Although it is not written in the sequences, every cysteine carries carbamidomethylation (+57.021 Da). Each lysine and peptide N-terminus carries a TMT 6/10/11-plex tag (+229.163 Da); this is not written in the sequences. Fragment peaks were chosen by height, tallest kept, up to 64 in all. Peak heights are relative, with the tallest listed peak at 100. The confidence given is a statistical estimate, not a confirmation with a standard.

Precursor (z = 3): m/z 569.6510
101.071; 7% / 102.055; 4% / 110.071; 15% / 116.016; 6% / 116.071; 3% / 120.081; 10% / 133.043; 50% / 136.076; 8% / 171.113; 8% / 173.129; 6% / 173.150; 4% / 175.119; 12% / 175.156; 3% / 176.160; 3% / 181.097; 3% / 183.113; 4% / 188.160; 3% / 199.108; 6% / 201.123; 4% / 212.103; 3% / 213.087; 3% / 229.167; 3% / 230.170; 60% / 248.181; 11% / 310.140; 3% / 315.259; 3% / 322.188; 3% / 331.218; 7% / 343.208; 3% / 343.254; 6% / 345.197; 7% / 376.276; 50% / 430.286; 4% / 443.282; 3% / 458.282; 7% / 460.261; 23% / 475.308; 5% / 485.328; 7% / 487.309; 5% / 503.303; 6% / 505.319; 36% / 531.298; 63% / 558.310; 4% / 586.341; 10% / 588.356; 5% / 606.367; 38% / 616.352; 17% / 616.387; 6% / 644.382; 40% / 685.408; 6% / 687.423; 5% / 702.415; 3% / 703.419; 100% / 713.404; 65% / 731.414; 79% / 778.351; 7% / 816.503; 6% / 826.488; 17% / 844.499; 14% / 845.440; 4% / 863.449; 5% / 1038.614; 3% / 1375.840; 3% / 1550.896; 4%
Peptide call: TEAISLCPTEK
Estimated probability: 0.99
Mods: only the fixed ones
Theoretical neutral mass: 1705.9326 Da
Precursor mass error: -0.8 ppm
Explained intensity: 79%
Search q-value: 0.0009
Source protein: Mitochondrial import receptor subunit TOM70 (TOMM70, O94826)
Position in protein: 138-148
Measured neutral mass: 1705.931 Da
Cleavage: one end was not made by the enzyme
Order not shown by the fragments: none
Fragment matches:
101.071; 7% <unassigned> / 102.055; 4% <imm. E> / 110.071; 15% <unassigned> / 116.016; 6% <unassigned> / 116.071; 3% <unassigned> / 120.081; 10% <unassigned> / 133.043; 50% <imm. C(cam)> / 136.076; 8% <unassigned> / 171.113; 8% <internal PT-CO> / 173.129; 6% <internal IS-CO> / 173.150; 4% <unassigned> / 175.119; 12% <unassigned> / 175.156; 3% <unassigned> / 176.160; 3% <unassigned> / 181.097; 3% <internal PT-H2O> / 183.113; 4% <internal IS-H2O> / 188.160; 3% <unassigned> / 199.108; 6% <internal PT> / 201.123; 4% <internal IS> / 212.103; 3% <unassigned> / 213.087; 3% <unassigned> / 229.167; 3% <unassigned> / 230.170; 60% <tag ion> / 248.181; 11% <unassigned> / 310.140; 3% <unassigned> / 315.259; 3% <unassigned> / 322.188; 3% <unassigned> / 331.218; 7% <b1+> / 343.208; 3% <y4-H2O++> / 343.254; 6% <unassigned> / 345.197; 7% <unassigned> / 376.276; 50% <y1+> / 430.286; 4% <unassigned> / 443.282; 3% <unassigned> / 458.282; 7% <unassigned> / 460.261; 23% <b2+> / 475.308; 5% <unassigned> / 485.328; 7% <unassigned> / 487.309; 5% <y2-H2O+> / 503.303; 6% <a3+> / 505.319; 36% <y2+> / 531.298; 63% <b3+> / 558.310; 4% <unassigned> / 586.341; 10% <unassigned> / 588.356; 5% <y3-H2O+> / 606.367; 38% <y3+> / 616.352; 17% <unassigned> / 616.387; 6% <a4+> / 644.382; 40% <b4+> / 685.408; 6% <y4-H2O+> / 687.423; 5% <unassigned> / 702.415; 3% <unassigned> / 703.419; 100% <y4+> / 713.404; 65% <b5-H2O+> / 731.414; 79% <b5+> / 778.351; 7% <unassigned> / 816.503; 6% <a6+> / 826.488; 17% <b6-H2O+> / 844.499; 14% <b6+> / 845.440; 4% <y5-H2O+> / 863.449; 5% <y5+> / 1038.614; 3% <unassigned> / 1375.840; 3% <unassigned> / 1550.896; 4% <unassigned>

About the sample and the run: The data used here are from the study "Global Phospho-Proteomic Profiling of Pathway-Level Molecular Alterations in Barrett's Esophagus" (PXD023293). Organism of origin: Homo sapiens. The digestion used trypsin. Measurements were performed with Q Exactive HF-X as the instrument. Charge deconvolution was applied to those fragments whose charge was readable.